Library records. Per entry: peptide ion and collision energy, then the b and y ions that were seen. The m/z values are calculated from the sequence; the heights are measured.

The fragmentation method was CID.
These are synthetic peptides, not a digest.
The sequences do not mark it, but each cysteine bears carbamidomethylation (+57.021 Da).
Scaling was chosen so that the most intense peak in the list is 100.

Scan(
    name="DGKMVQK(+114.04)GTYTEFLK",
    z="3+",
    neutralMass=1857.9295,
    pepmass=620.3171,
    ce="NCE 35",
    mz=np.array([260.197, 266.133, 301.151, 330.163, 400.713, 407.265, 432.191, 451.237, 479.742, 530.266, 531.260, 536.308, 600.817, 611.798, 637.356, 659.318, 662.322, 664.846, 714.380, 726.843, 779.900, 800.419, 843.948, 856.919, 872.459, 901.456, 958.488, 1059.525, 1200.626]),
    relInt=np.array([6, 2, 13, 3, 5, 18, 24, 72, 14, 32, 100, 17, 52, 14, 51, 74, 12, 18, 23, 5, 28, 94, 7, 28, 3, 47, 61, 2, 3]),
    annotation=["y2", "b5++", "b3", "b6++", "y6++", "y3", "b4", "y7++", "b8++", "b9++", "b5", "y4", "y9++", "b10++", "y5", "b6", "b11++", "y10++", "y11++", "b12++", "y12++", "y6", "y13++", "b14++", "y14++", "b7", "y8", "b9", "y9"]
)

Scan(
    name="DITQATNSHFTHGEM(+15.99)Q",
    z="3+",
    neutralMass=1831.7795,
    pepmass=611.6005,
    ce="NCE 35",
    mz=np.array([229.118, 294.112, 330.166, 458.225, 501.709, 545.225, 602.246, 630.309, 652.770, 688.288, 744.352, 752.318, 770.345, 802.842, 843.862, 865.351]),
    relInt=np.array([10, 1, 5, 2, 1, 4, 2, 1, 15, 25, 10, 35, 5, 100, 31, 4]),
    annotation=["b2", "y2", "b3", "b4", "y8++", "y9++", "y10++", "b6", "y11++", "y12++", "b7", "y13++", "b14++", "y14++", "b15++", "y7"]
)

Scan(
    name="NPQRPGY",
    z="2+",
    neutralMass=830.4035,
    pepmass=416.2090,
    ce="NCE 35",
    mz=np.array([182.081, 212.103, 239.103, 310.661, 325.672, 336.155, 340.162, 359.188, 492.257, 496.263, 593.315, 620.315, 650.337, 717.368]),
    relInt=np.array([12, 4, 1, 6, 3, 28, 5, 100, 20, 14, 2, 14, 2, 1]),
    annotation=["y1", "b2", "y2", "y5++", "b6++", "y3", "b3", "y6++", "y4", "b4", "b5", "y5", "b6", "y6"]
)

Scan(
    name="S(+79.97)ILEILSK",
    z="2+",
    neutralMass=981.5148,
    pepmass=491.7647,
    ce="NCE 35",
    mz=np.array([147.113, 230.660, 234.145, 281.090, 347.229, 351.723, 394.174, 408.265, 460.313, 523.216, 589.356, 636.300, 702.440, 749.384, 815.524, 836.417]),
    relInt=np.array([5, 2, 39, 19, 30, 11, 45, 1, 46, 19, 60, 18, 100, 8, 2, 5]),
    annotation=["y1", "y4++", "y2", "b2", "y3", "y6++", "b3", "y7++", "y4", "b4", "y5", "b5", "y6", "b6", "y7", "b7"]
)

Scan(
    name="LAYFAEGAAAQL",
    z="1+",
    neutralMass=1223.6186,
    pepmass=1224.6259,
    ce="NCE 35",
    mz=np.array([495.260, 530.293, 566.297, 659.336, 695.340, 730.373, 752.361, 823.398, 877.441, 894.436, 965.473, 1040.505, 1093.531]),
    relInt=np.array([1, 2, 3, 5, 6, 3, 6, 27, 7, 64, 100, 7, 79]),
    annotation=["b4", "y6", "b5", "y7", "b6", "y8", "b7", "b8", "y9", "b9", "b10", "y10", "b11"]
)

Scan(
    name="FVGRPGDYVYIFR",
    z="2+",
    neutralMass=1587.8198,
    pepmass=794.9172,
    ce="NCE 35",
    mz=np.array([322.187, 435.271, 446.719, 460.267, 488.250, 496.253, 557.319, 565.287, 577.785, 598.335, 614.341, 634.327, 643.338, 671.849, 697.403, 707.861, 721.383, 729.368, 860.466, 892.431, 975.493, 991.500, 1032.515, 1129.568, 1154.563, 1267.647, 1414.715, 1441.759]),
    relInt=np.array([2, 3, 1, 15, 1, 2, 3, 4, 6, 7, 3, 3, 3, 6, 6, 3, 7, 94, 100, 4, 4, 9, 3, 60, 12, 10, 13, 1]),
    annotation=["y2", "y3", "b8++", "b4", "y7++", "b9++", "b5", "y9++", "b10++", "y4", "b6", "b11++", "y10++", "y11++", "y5", "b12++", "y12++", "b7", "y6", "b8", "y7", "b9", "y8", "y9", "b10", "b11", "b12", "y12"]
)

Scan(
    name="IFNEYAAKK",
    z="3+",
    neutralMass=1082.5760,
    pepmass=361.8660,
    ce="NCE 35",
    mz=np.array([261.160, 290.676, 346.245, 355.198, 412.219, 417.282, 485.753, 504.245, 580.345]),
    relInt=np.array([8, 6, 6, 5, 65, 6, 100, 4, 3]),
    annotation=["b2", "y5++", "y3", "y6++", "y7++", "y4", "y8++", "b4", "y5"]
)

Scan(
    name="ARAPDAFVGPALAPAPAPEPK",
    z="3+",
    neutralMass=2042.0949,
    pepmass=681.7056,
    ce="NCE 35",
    mz=np.array([244.166, 319.679, 403.724, 439.243, 443.233, 470.261, 491.759, 527.277, 579.830, 582.299, 583.819, 608.340, 619.338, 638.351, 657.874, 667.864, 703.383, 709.388, 729.368, 787.428, 806.441, 828.436, 877.478, 885.458, 900.476, 990.562, 1053.548, 1166.632, 1237.669]),
    relInt=np.array([1, 2, 12, 5, 1, 4, 1, 6, 12, 1, 20, 8, 89, 9, 2, 2, 7, 1, 1, 8, 100, 7, 19, 5, 11, 4, 1, 1, 6]),
    annotation=["y2", "y6++", "y8++", "y9++", "b9++", "y4", "b10++", "b11++", "y12++", "b6", "b12++", "y13++", "b13++", "y6", "y14++", "b14++", "b15++", "y7", "b7", "b17++", "y8", "b8", "y9", "b9", "b19++", "y10", "b11", "b12", "b13"]
)

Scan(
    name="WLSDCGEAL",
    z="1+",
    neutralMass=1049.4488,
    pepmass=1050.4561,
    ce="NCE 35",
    mz=np.array([502.230, 549.234, 662.260, 664.261, 719.282, 751.293, 848.324, 864.377, 919.361]),
    relInt=np.array([5, 24, 13, 8, 7, 39, 54, 2, 100]),
    annotation=["b4", "y5", "b5", "y6", "b6", "y7", "b7", "y8", "b8"]
)